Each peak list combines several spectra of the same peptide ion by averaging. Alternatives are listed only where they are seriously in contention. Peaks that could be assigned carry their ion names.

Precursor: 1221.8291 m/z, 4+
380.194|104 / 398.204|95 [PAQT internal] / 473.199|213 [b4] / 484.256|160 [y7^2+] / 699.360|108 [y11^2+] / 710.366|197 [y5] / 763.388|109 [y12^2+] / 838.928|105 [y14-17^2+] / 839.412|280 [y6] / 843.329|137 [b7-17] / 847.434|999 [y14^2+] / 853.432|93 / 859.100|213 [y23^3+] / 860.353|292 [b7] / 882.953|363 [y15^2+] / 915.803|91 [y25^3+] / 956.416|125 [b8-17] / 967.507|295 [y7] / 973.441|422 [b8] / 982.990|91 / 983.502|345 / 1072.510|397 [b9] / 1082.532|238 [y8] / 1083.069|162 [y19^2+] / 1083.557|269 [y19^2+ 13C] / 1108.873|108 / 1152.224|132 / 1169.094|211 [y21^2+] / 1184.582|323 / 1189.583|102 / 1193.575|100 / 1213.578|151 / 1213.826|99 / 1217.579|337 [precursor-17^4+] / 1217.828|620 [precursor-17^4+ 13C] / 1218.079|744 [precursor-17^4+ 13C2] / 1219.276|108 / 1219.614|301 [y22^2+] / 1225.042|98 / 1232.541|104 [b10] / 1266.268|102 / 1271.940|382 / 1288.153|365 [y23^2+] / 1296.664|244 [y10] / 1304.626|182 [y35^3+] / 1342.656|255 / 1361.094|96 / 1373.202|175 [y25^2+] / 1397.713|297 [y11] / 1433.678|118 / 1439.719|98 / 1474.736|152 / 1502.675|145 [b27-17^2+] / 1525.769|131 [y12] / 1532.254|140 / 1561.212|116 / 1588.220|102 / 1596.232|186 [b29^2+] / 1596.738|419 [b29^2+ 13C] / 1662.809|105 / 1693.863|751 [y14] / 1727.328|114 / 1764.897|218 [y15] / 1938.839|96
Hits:
- DKNDNC(cam)IIVC(cam)SIENFDAMGIHTGDSITVAPAQTLTDKEYQIMR, probability 90%
Modifications: carbamidomethylation on C6 and carbamidomethylation on C10 | Theoretical neutral mass: 4883.2874 Da | Intensity explained: 74% | Protein: Carbamoyl phosphate synthase large chain (carB, P00968) | Protein positions: 223-265 | Species: Escherichia coli

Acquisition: Species of origin: Escherichia coli. Fragmentation mode: HCD.